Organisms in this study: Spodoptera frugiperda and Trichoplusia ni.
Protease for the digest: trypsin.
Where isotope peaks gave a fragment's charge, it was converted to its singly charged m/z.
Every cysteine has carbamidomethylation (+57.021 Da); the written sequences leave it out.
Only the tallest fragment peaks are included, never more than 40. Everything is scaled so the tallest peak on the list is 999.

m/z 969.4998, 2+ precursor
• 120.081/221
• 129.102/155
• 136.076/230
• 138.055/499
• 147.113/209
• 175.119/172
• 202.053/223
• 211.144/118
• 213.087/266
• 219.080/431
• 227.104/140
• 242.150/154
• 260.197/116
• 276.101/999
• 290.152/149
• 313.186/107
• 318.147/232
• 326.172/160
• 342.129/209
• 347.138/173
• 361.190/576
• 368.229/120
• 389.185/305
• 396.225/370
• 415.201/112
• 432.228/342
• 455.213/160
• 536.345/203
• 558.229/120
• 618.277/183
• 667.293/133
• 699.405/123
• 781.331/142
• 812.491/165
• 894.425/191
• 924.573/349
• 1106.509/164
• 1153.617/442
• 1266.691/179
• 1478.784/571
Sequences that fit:
1. AM(ox)GLAPDLPEDLYYLIK: 99%
Chemical formula: C90H140N18O27S | Monoisotopic mass: 1936.9856 Da | Precursor error: -0.3 ppm | Backbone bonds with an ion: 11 of 16 | Source protein: Small ribosomal subunit protein uS15 (RpS13, Q962R6) | Residues: 77-93 | Stretches of unproven order: A1-M2, P6-D7, P9-D11, Y14-L15
Fragment annotation: 129.102 -> y1-H2O, 136.076 -> immonium Y, 147.113 -> y1, 211.144 -> internal LP, 213.087 -> internal PD, 219.080 -> b2, 227.104 -> internal PE, 242.150 -> internal GLA, 260.197 -> y2, 276.101 -> b3, 318.147 -> internal M(ox)GL, 326.172 -> internal PDL, 342.129 -> internal PED, 361.190 -> a4, 389.185 -> b4, 396.225 -> b5-CH4SO, 455.213 -> internal DLPE, 536.345 -> y4, 618.277 -> internal PEDLY, 667.293 -> internal PDLPED, 699.405 -> y5, 812.491 -> y6, 1153.617 -> y9, 1266.691 -> y10, 1478.784 -> y12